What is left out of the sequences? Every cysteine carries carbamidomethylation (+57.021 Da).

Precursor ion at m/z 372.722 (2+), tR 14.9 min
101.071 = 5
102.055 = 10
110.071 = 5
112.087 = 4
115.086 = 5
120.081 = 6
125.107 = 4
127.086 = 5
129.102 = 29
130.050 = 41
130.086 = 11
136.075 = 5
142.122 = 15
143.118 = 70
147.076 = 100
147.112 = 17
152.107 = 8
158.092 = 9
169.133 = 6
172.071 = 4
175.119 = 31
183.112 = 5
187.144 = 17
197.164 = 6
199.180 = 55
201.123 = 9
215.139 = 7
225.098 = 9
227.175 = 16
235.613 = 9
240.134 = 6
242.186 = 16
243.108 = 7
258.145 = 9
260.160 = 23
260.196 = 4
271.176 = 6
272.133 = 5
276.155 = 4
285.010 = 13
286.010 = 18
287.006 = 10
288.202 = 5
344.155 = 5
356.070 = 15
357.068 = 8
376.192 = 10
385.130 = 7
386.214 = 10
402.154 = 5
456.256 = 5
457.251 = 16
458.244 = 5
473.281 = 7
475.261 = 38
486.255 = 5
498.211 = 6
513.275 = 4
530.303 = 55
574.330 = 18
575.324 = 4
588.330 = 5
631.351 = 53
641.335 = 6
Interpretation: LTGNAIR, probability 95%
Modified residues: none
Formula: C31H57N11O10
Monoisotopic mass: 743.4290 Da
Neutral mass: 743.429 Da
Order not fixed by the main ion series: N4-A5
Fragment ions: 112.087 = R-NH3 immonium, 158.092 = y1-NH3, 175.119 = y1, 187.144 = a2, 215.139 = b2, 243.108 = int. GNA, 271.176 = y2-NH3, 288.202 = y2, 344.155 = int. TGNA, 456.256 = y4-NH3, 473.281 = y4, 513.275 = y5-NH3, 530.303 = y5, 631.351 = y6

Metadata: The proteins were cleaved with trypsin. Mass spectrometer Q Exactive, fragmentation HCD.